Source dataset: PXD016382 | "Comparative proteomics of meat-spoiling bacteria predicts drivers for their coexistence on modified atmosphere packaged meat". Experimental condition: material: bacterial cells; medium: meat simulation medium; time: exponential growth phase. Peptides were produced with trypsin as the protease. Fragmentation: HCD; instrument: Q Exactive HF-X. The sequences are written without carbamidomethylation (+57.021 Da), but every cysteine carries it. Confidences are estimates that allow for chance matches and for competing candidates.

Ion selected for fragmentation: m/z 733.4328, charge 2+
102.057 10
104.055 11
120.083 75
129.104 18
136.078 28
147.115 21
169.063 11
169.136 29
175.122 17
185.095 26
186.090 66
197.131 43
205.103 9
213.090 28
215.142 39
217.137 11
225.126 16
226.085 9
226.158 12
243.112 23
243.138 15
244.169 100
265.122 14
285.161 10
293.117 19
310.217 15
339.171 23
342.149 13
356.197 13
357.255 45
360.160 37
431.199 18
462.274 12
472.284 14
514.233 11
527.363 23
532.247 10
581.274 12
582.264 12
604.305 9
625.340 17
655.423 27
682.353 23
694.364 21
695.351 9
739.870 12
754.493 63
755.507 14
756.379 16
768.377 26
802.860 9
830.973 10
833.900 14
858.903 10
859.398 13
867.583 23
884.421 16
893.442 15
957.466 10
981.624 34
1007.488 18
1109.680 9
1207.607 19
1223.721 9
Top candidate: ELNQNIVQGILPK
Confidence: near certain
Next best: none close
Molecular formula: C65H112N18O20
Theoretical neutral mass: 1464.8300 Da
Explained intensity: 41%
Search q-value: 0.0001
Taxon: Carnobacterium divergens
Measured neutral mass: 1464.851 Da
Stretches of unproven order: E1-L2, G9-I10
Matched peaks:
ion	m/z
a1	102.057
y1-H2O	129.104
y1	147.115
a2	215.142
b2-H2O	225.126
y2-H2O	226.158
b2	243.138
y2	244.169
int VQG	285.161
b3-H2O	339.171
int LNQ	356.197
y3	357.255
y5	527.363
b5-H2O	581.274
b5-NH3	582.264
y6	655.423
b6-H2O	694.364
b6-NH3	695.351
y7	754.493
y8	867.583
y9	981.624
y10	1109.680
y11	1223.721